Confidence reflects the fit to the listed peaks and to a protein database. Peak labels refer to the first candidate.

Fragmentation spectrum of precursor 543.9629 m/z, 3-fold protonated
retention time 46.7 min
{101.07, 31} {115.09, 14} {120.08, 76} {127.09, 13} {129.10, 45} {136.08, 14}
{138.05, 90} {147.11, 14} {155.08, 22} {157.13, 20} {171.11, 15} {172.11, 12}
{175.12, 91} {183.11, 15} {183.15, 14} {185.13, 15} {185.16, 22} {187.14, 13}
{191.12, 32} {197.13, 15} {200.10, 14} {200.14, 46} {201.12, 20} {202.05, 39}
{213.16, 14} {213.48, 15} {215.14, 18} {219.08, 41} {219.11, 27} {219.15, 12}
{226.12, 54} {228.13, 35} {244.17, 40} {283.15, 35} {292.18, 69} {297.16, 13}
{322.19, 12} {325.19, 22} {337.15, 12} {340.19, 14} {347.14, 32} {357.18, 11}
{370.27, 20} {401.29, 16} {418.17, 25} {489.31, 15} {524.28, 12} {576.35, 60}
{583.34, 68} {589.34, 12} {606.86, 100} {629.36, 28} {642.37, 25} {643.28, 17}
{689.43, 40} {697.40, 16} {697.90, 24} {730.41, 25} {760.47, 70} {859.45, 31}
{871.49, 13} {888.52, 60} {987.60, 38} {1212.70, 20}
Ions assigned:
y1	175.12
y4	489.31
y5	576.35
y6	689.43
y7	760.47
y8	888.52
y9	987.60
y11	1212.70
y11²⁺	606.86
y12²⁺	642.37
b2	219.08
b3	347.14
b4	418.17
b6	643.28
y8-NH3	871.49
y13-H2O²⁺	697.40
y13-NH3²⁺	697.90
b2-CH4SO	155.08
internal QAP	297.16
internal PQV	325.19
internal PQVQA	524.28
Q immonium	101.07
Suggested sequence: AM(+15.99)QAPQVQAISSVKR (confidence 99%)
Formula: C68H120N22O22S; Mass error: +0.0 ppm; Intensity explained: 41%; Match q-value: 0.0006; Source protein: Otoancorin (Otoa, A0A2B4SUC9); Organism: Stylophora pistillata

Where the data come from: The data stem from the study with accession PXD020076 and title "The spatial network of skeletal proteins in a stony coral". The sample analysed here came from Stylophora pistillata. Sample conditions: material: skeleton (cleaned skeletal powder); treatment: BS3 cross-linking; extract: EDTA-insoluble skeletal organic matrix. Enzymatic digestion was performed using trypsin. MS/MS acquired on Q Exactive HF.